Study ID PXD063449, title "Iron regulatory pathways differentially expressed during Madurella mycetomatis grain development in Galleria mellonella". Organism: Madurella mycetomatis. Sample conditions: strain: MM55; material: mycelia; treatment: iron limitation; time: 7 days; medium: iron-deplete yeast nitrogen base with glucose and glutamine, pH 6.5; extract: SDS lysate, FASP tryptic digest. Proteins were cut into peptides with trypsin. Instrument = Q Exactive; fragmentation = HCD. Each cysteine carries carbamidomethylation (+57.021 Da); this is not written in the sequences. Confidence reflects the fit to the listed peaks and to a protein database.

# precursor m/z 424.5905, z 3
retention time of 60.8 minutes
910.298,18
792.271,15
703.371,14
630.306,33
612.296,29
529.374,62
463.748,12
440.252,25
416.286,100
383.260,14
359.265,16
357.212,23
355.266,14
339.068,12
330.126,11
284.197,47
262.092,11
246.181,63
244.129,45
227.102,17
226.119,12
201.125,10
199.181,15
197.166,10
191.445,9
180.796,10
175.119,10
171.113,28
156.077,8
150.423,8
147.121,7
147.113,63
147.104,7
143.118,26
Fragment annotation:
- 147.113: y1 +K
- 246.181: y2 +V
- 359.265: y3 +L
- 416.286: y4 +G
- 529.374: y5 +L
- 244.129: b2 +KD
- 357.212: b3 +L
- 630.306: b6 +TDG
- 226.119: b2-H2O
- 227.102: b2-NH3
- 440.252: b4-H2O
- 612.296: b6-H2O
- 143.118: int(GL-CO)
- 171.113: int(GL)
- 284.197: int(GLL)
Putative IDs: {"KDLTDGLLGLVK": "near certain, 99%"}
Modifications: none; Formula: C57H102N14O18; Calculated mass: 1270.7497 Da; Precursor mass error: +0.0 ppm; Backbone bonds with an ion: 8 of 11; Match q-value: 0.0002; Neutral mass: 1270.750 Da